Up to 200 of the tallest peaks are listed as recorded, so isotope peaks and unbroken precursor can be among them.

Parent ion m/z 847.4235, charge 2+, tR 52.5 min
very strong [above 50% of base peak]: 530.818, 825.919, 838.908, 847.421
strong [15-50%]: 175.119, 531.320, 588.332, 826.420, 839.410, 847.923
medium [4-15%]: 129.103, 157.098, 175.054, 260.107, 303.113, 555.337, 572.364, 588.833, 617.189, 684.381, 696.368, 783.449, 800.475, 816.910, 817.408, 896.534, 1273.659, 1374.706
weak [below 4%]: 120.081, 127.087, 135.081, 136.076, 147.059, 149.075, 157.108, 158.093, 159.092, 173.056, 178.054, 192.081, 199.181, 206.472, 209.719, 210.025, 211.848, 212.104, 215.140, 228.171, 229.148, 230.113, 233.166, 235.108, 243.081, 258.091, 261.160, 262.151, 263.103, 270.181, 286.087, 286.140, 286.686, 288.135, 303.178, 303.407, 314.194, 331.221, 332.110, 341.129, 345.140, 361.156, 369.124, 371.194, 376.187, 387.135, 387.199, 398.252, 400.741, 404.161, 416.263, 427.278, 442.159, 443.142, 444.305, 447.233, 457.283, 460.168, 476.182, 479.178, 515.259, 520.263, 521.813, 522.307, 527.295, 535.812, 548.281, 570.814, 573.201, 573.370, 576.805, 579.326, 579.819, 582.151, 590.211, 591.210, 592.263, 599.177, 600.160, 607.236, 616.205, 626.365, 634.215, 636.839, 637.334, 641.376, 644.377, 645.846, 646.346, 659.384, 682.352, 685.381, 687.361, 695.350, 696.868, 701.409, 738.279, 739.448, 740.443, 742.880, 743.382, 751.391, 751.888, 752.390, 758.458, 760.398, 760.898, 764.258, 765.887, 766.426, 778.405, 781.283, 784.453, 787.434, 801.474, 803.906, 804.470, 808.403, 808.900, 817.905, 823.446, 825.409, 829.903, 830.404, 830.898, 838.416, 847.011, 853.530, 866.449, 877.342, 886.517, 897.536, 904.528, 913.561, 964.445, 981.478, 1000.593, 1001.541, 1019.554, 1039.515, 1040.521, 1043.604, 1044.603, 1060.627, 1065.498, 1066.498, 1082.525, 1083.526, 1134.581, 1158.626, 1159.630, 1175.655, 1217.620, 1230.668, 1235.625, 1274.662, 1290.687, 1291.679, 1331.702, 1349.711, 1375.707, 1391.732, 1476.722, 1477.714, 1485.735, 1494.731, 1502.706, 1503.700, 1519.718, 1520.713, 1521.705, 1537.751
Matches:
- (carb)-MQTDDFIVEQLRR (85%)
- other (15%)
Molecular formula: C71H116N22O24S | Calculated mass: 1692.8254 Da | Mass error: +4.2 ppm | Protein match: DUF465 domain-containing protein (NITINOP_2798, A0A0S4KX20) | Protein positions: 1-13 | Observed mass: 1692.832 Da
Identified fragments:
mz,ion
120.081,immonium F
147.059,a(1)
157.108,y(1)-H2O
158.093,y(1)-NH3
175.054,b(1)
175.119,y(1)
212.104,int QT-H2O
230.113,int QT
233.166,int FI-CO
235.108,int DF-CO
261.160,int FI
263.103,int DF
286.087,b(2)-NH3
303.113,b(2)
314.194,y(2)-NH3
331.221,y(2)
332.110,int TDD
345.140,int QTD
371.194,int EQL
376.187,int DFI
387.135,b(3)-NH3
398.252,int QLR
400.741,y(6)++
404.161,b(3)
427.278,y(3)-NH3
444.305,y(3)
457.283,y(7)++
460.168,int QTDD
479.178,int TDDF
521.813,y(8)-H2O++
522.307,y(8)-NH3++
527.295,int EQLR
530.818,y(8)++
531.320,y(8)++ isotope
555.337,y(4)-NH3
572.364,y(4)
573.370,y(4) isotope
579.326,y(9)-H2O++
579.819,y(9)-NH3++
588.332,y(9)++
588.833,y(9)++ isotope
616.205,b(5)-H2O
617.189,b(5)-NH3
634.215,b(5)
636.839,y(10)-H2O++
637.334,y(10)-NH3++
645.846,y(10)++
646.346,y(10)++ isotope
684.381,y(5)-NH3
685.381,y(5)-NH3 isotope
687.361,y(11)-H2O++
696.368,y(11)++
696.868,y(11)++ isotope
701.409,y(5)
751.391,y(12)-H2O++
751.888,y(12)-NH3++
752.390,y(12)-NH3++ isotope
760.398,y(12)++
760.898,y(12)++ isotope
764.258,b(6)-NH3
781.283,b(6)
783.449,y(6)-NH3
784.453,y(6)-NH3 isotope
800.475,y(6)
801.474,y(6) isotope
838.416,precursor-H2O++
838.908,precursor-NH3++
839.410,precursor-NH3++ isotope
847.421,precursor++
847.923,precursor++ isotope
877.342,b(7)-NH3
896.534,y(7)-NH3
897.536,y(7)-NH3 isotope
913.561,y(7)
1043.604,y(8)-NH3
1044.603,y(8)-NH3 isotope
1060.627,y(8)
1158.626,y(9)-NH3
1159.630,y(9)-NH3 isotope
1175.655,y(9)
1273.659,y(10)-NH3
1274.662,y(10)-NH3 isotope
1290.687,y(10)
1291.679,y(10) isotope
1374.706,y(11)-NH3
1375.707,y(11)-NH3 isotope
1391.732,y(11)
1502.706,b(12)-NH3
1503.700,b(12)-NH3 isotope
1519.718,b(12)
1520.713,b(12) isotope
1521.705,b(12) 2nd isotope

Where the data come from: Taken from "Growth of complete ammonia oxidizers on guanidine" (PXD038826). Biological source: Candidatus Nitrospira inopinata. Protein cleavage by trypsin. The instrument in this experiment was Q Exactive HF; ions were fragmented by HCD.